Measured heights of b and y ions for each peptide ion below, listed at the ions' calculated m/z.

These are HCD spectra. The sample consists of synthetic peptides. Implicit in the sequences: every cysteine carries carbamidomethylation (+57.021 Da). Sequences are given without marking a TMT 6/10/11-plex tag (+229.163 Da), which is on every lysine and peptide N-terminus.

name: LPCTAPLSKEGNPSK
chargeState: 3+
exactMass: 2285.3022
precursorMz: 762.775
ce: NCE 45
mz: [280.684, 343.254, 376.276, 440.307, 463.308, 560.361, 600.338, 652.882, 674.403, 701.385, 709.424, 713.928, 731.425, 757.951, 772.422, 778.450, 793.469, 843.993, 860.468, 869.475, 912.508, 924.008, 972.535, 982.559, 1069.591, 1217.725, 1304.757, 1417.842, 1514.894]
y: [10, 999, 390, 40, 150, 889, 120, 60, 140, 180, 10, 10, 280, 160, 160, 10, 30, 20, 160, 30, 20, 20, 30, 30, 20, 20, 40, 10, 50]
annotation: ["y3²⁺", "b1", "y1", "b2", "y2", "y3", "b3", "y8²⁺", "y4", "b4", "y9²⁺", "b9²⁺", "y5", "y10²⁺", "b5", "b10²⁺", "y11²⁺", "y12²⁺", "y6", "b6", "b13²⁺", "y13²⁺", "y14²⁺", "b7", "b8", "y7", "y8", "y9", "y10"]

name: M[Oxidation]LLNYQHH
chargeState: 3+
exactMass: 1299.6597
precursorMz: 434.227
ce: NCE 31
mz: [156.077, 292.632, 293.136, 377.206, 421.194, 490.290, 584.258, 603.374, 698.300, 717.417]
y: [270, 20, 150, 899, 40, 999, 100, 140, 200, 110]
annotation: ["y1", "y4²⁺", "y2", "b1", "y3", "b2", "y4", "b3", "y5", "b4"]

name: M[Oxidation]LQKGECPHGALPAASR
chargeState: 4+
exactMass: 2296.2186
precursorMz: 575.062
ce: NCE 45
mz: [175.119, 251.143, 262.151, 326.182, 333.188, 377.206, 404.225, 440.243, 488.307, 490.290, 501.278, 516.817, 519.276, 538.283, 561.962, 581.339, 614.362, 618.348, 661.354, 685.399, 708.376, 742.421, 879.480, 976.532, 1136.563, 1322.627]
y: [470, 60, 60, 20, 90, 120, 160, 110, 140, 80, 999, 120, 40, 50, 20, 320, 230, 40, 250, 240, 20, 929, 200, 150, 30, 30]
annotation: ["y1", "y5²⁺", "y2", "y10³⁺", "y3", "b1", "y4", "y9²⁺", "b4²⁺", "b2", "y5", "b5²⁺", "b9³⁺", "b10³⁺", "b11³⁺", "b6²⁺", "y6", "b3", "b7²⁺", "y7", "b16³⁺", "y8", "y9", "y10", "y11", "y13"]

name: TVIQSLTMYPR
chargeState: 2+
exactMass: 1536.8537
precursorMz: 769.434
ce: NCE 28
mz: [175.119, 272.172, 331.218, 430.286, 435.235, 543.370, 667.323, 671.429, 758.461, 780.407, 867.439, 871.545, 972.593, 995.498, 1103.633, 1108.582, 1207.650, 1266.697]
y: [330, 490, 849, 999, 200, 579, 200, 400, 190, 200, 390, 190, 290, 470, 190, 519, 360, 330]
annotation: ["y1", "y2", "b1", "b2", "y3", "b3", "y5", "b4", "b5", "y6", "y7", "b6", "b7", "y8", "b8", "y9", "y10", "b9"]

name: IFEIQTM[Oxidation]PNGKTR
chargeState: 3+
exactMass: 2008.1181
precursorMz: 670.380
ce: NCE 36
mz: [175.119, 276.167, 317.216, 343.254, 345.727, 402.748, 451.274, 490.323, 524.792, 575.316, 619.365, 633.424, 690.446, 695.887, 732.449, 760.409, 804.489, 833.943, 860.508, 867.487, 901.542, 918.010, 961.556, 1108.591, 1149.625, 1277.683]
y: [210, 40, 20, 480, 60, 10, 370, 190, 30, 50, 999, 10, 60, 60, 639, 40, 70, 160, 370, 50, 639, 50, 210, 40, 40, 20]
annotation: ["y1", "y2", "y3²⁺", "b1", "y4²⁺", "y5²⁺", "y6²⁺", "b2", "y7²⁺", "y8²⁺", "b3", "y3", "y4", "y10²⁺", "b4", "y11²⁺", "y5", "y12²⁺", "b5", "b11²⁺", "y6", "b12²⁺", "b6", "b7", "y8", "y9"]

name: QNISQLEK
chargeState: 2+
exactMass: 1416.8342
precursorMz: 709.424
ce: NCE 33
mz: [358.229, 376.276, 472.272, 505.318, 585.356, 618.402, 672.388, 746.461, 800.446, 833.493, 913.530, 946.577, 1042.573, 1060.620]
y: [609, 609, 629, 190, 879, 390, 180, 150, 230, 999, 230, 190, 400, 819]
annotation: ["b1", "y1", "b2", "y2", "b3", "y3", "b4", "y4", "b5", "y5", "b6", "y6", "b7", "y7"]

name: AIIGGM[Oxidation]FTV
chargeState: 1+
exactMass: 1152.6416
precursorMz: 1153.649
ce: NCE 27
mz: [301.207, 414.291, 527.375, 584.397, 641.418, 740.365, 788.454, 853.449, 935.522, 1036.570]
y: [250, 769, 999, 420, 280, 120, 300, 70, 380, 380]
annotation: ["b1", "b2", "b3", "b4", "b5", "y7", "b6", "y8", "b7", "b8"]

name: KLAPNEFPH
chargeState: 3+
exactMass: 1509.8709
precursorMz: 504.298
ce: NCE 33
mz: [156.077, 253.130, 294.218, 350.760, 386.278, 400.198, 434.805, 491.826, 556.347, 587.428, 629.882, 700.512, 740.336, 771.549, 1111.688]
y: [200, 300, 30, 40, 220, 10, 10, 260, 999, 20, 310, 10, 10, 40, 20]
annotation: ["y1", "y2", "b1²⁺", "b2²⁺", "b3²⁺", "y3", "b4²⁺", "b5²⁺", "b6²⁺", "b1", "b7²⁺", "b2", "y6", "b3", "b6"]

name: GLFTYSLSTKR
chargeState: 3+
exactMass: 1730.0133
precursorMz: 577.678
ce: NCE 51
mz: [175.119, 266.692, 287.192, 317.216, 400.276, 532.377, 542.322, 547.344, 648.392, 720.457, 811.455, 833.541, 898.487, 920.573, 1083.636, 1184.684]
y: [579, 20, 779, 20, 999, 20, 20, 749, 450, 50, 80, 30, 70, 50, 30, 20]
annotation: ["y1", "y2²⁺", "b1", "y3²⁺", "b2", "y2", "y7²⁺", "b3", "b4", "y4", "b5", "y5", "b6", "y6", "y7", "y8"]

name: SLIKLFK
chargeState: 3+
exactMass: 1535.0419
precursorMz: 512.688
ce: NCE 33
mz: [317.202, 376.276, 430.286, 450.818, 497.347, 507.360, 523.344, 543.370, 553.889, 580.894, 610.431, 636.428]
y: [579, 440, 400, 999, 779, 999, 629, 360, 679, 450, 599, 350]
annotation: ["b1", "y1", "b2", "b4²⁺", "y4²⁺", "b5²⁺", "y2", "b3", "y5²⁺", "b6²⁺", "y6²⁺", "y3"]

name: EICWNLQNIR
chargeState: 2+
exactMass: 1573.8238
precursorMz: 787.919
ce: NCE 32
mz: [175.119, 288.203, 359.213, 402.246, 472.297, 530.305, 632.328, 643.389, 757.432, 818.407, 932.450, 943.511, 1045.534, 1103.542, 1173.592, 1216.625, 1287.635, 1400.719]
y: [759, 130, 999, 100, 480, 140, 599, 130, 260, 280, 679, 340, 390, 669, 300, 649, 280, 190]
annotation: ["y1", "y2", "b1", "y3", "b2", "y4", "b3", "y5", "y6", "b4", "b5", "y7", "b6", "y8", "b7", "y9", "b8", "b9"]

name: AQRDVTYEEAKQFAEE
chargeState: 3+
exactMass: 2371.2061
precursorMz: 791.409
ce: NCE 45
mz: [148.060, 277.103, 293.187, 301.207, 350.701, 400.235, 429.266, 450.759, 532.290, 585.367, 596.812, 661.333, 696.852, 700.394, 799.462, 875.480, 900.510, 939.510, 980.525, 1051.562, 1063.573, 1192.616, 1321.659, 1392.696]
y: [240, 30, 190, 460, 999, 70, 300, 130, 120, 110, 290, 290, 100, 190, 30, 40, 50, 20, 20, 40, 30, 80, 60, 30]
annotation: ["y1", "y2", "b3²⁺", "b1", "b4²⁺", "b5²⁺", "b2", "b6²⁺", "b7²⁺", "b3", "b8²⁺", "b9²⁺", "b10²⁺", "b4", "b5", "b11²⁺", "b6", "b12²⁺", "y6", "y7", "b7", "b8", "b9", "b10"]

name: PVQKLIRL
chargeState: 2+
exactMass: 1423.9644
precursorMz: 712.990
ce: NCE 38
mz: [132.102, 288.203, 401.287, 426.291, 512.850, 554.350, 569.392, 647.442, 911.608, 999.688, 1024.692, 1098.756, 1137.776]
y: [107, 321, 321, 285, 416, 214, 511, 999, 155, 380, 131, 321, 274]
annotation: ["y1", "y2", "y3", "b2", "b5²⁺", "b3", "b6²⁺", "b7²⁺", "b4", "y6", "b5", "y7", "b6"]